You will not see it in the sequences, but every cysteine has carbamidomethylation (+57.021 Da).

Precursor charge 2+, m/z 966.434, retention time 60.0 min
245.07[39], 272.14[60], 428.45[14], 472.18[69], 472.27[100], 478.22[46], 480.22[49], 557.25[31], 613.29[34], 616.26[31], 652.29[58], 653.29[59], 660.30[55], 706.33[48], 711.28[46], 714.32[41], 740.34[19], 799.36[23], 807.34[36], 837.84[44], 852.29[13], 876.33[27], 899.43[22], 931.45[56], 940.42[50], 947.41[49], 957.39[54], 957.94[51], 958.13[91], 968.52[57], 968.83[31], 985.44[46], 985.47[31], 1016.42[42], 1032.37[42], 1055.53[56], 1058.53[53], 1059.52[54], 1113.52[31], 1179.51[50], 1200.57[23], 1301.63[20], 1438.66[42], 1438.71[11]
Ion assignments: 272.14 -> y2-18; 478.22 -> y4; 652.29 -> y6; 714.32 -> b6-18; 799.36 -> y7; 947.41 -> b8; 985.47 -> y9; 1016.42 -> b9-18; 1113.52 -> y10; 1200.57 -> y11
First choice: ISDEWTSQSVFSSTSN(deam)R
Posterior probability: 0.65
Measured neutral mass: 1930.853 Da

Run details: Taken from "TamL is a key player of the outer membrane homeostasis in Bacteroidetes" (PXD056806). The sample material stems from Flavobacterium johnsoniae. Recorded for this sample: medium: CYE medium. The protease here was trypsin. Instrument for these spectra: timsTOF Pro.